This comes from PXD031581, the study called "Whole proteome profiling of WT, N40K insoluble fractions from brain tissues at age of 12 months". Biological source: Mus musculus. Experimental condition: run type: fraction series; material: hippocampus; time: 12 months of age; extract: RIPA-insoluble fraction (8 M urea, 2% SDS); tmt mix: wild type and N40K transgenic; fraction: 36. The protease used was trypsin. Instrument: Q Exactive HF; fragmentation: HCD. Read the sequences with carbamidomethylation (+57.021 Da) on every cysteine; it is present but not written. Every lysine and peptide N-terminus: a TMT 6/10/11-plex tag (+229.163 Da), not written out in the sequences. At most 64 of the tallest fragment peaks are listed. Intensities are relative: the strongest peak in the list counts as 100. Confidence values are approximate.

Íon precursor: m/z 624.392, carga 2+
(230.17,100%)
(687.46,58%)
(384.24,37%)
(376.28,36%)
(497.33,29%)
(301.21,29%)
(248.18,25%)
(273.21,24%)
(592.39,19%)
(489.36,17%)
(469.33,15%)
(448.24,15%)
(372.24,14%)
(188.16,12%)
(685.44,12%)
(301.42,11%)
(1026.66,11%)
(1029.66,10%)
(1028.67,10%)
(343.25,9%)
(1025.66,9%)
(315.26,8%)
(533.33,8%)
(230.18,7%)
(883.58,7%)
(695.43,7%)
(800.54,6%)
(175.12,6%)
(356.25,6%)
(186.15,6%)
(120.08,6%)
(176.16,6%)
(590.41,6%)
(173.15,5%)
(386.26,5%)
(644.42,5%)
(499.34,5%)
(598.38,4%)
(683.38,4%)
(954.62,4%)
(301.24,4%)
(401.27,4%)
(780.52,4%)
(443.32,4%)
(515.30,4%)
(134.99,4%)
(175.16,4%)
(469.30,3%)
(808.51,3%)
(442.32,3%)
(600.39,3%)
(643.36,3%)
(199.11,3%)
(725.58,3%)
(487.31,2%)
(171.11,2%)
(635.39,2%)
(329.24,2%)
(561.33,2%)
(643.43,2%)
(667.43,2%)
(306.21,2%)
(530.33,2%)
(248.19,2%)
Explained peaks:
376.28: y1
489.36: y2
590.41: y3
687.46: y4
800.54: y5
301.21: b1
448.24: b2
561.33: b3
883.58: y6-CH4SO
384.24: b2-CH4SO
497.33: b3-CH4SO
695.43: b5-CH4SO
808.51: b6-CH4SO
273.21: a1
533.33: a3
592.39: p-CH4SO++
230.17: intact tag
Best match: AM[+15.9949]LPTLK (firm)
Modified residues: oxidation on M2 | Monoisotopic mass: 1246.7725 Da | Bond coverage: 6 of 6 | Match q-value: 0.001 | Source protein: Protein diaphanous homolog 2 (Diaph2, O70566) | Position in protein: 359-365 | Species: Mus musculus